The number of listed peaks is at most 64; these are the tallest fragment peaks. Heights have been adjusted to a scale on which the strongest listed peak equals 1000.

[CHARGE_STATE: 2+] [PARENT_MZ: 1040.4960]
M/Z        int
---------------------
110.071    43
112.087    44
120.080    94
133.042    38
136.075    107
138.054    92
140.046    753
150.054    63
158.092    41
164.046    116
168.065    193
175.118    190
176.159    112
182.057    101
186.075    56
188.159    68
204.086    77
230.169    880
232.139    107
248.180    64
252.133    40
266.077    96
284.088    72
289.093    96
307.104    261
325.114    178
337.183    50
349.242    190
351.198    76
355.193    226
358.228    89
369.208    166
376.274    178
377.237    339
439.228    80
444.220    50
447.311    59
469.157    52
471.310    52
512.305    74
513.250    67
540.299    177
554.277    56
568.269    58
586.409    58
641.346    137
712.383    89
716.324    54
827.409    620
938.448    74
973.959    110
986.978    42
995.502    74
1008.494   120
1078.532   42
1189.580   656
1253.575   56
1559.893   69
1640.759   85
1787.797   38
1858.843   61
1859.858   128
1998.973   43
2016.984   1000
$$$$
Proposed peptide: (tmt)-FYTADPAM(ox)LQEEYTR (secure)
PTMs: a TMT 6/10/11-plex tag on the N-terminus and oxidation on M8
Elemental formula: C90[13C]4H139N20[15N]O30S
Theoretical neutral mass: 2078.9822 Da
Intensity explained: 44%
Cleavages seen: 10 of 14
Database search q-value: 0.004
Measured neutral mass: 2078.977 Da
Order not fixed by the main ion series: P6-A7, L9-E11, Y13-T14
Identified fragments: immonium R-17 112.087 | immonium F 120.080 | immonium Y 136.075 | y1-17 158.092 | y1 175.118 | intact tag 230.169 | a1 349.242 | b1 377.237 | y3 439.228 | a2 512.305 | b2 540.299 | y4 568.269 | b3 641.346 | b4 712.383 | b5 827.409 | y7 938.448 | b7 995.502 | parent-64^2 1008.494 | b8-64 1078.532 | y10-64 1189.580 | y10 1253.575 | b13-17 1787.797

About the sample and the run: The sample originates from Nematostella vectensis. Conditions of this sample: material: decellularized mesoglea (extracellular matrix). Peptides were produced with trypsin as the protease. The instrument was Q Exactive.